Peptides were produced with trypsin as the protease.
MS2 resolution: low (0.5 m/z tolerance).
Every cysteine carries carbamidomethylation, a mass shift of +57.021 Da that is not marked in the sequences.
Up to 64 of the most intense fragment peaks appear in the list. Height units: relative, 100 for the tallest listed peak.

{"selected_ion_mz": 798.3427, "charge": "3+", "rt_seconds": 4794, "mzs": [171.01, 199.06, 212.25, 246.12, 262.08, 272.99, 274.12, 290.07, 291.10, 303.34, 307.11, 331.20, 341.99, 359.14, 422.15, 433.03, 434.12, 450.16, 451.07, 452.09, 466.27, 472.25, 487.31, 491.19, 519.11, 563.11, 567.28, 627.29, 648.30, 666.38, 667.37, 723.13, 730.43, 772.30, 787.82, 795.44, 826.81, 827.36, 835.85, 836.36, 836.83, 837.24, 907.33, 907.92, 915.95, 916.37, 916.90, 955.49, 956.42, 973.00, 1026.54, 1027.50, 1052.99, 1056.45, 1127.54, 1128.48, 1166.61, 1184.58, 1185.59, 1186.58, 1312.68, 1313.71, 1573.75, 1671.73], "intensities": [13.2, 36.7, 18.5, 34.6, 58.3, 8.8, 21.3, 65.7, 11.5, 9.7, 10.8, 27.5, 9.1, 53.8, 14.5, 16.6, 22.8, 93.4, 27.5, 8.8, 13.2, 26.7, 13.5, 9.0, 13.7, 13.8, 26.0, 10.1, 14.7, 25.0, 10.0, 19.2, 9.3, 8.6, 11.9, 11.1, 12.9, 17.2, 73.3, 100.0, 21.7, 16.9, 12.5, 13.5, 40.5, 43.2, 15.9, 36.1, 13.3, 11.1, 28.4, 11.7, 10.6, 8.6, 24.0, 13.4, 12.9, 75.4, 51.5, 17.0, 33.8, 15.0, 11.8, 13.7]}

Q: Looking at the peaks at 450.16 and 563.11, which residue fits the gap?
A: Subtraction gives 112.95, which matches the residue mass of leucine or isoleucine (L/I) (113.08).

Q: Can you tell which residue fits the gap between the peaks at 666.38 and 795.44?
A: The spacing comes out at 129.06. That corresponds to glutamate (E), residue mass 129.04.

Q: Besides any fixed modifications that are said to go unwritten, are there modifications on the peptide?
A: No, none to report.

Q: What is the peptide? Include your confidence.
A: CECICPGGFQGTACEVTYRK 99%

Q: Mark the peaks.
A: y2 303.34, y3 466.27, y4 567.28, y5 666.38, y6 795.44, y7 955.49, y8 1026.54, y9 1127.54, y10 1184.58, y11 1312.68, y12^2 730.43, y12^3 487.31, y14 1573.75, y14^2 787.82, y15^2 836.36, y16^2 916.37, b2 290.07, b3 450.16, b4 563.11, b5 723.13, y10-H2O 1166.61, a2 262.08, a3 422.15, b3 iso1 451.07, y5 iso1 667.37, y7 iso1 956.42, y8 iso1 1027.50, y9 iso1 1128.48, y10 iso1 1185.59, y11 iso1 1313.71

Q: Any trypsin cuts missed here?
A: Yes: after R19 (1 in all).

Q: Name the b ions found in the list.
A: b2, b3, b4 and b5.

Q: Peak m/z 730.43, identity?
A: Peak at m/z 730.43, assigned y12^2: the last 12 residues (FQGTACEVTYRK), charge 2+.

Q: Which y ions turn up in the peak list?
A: y2, y3, y4, y5, y6, y7, y8, y9, y10, y11, y12, y14, y15 and y16.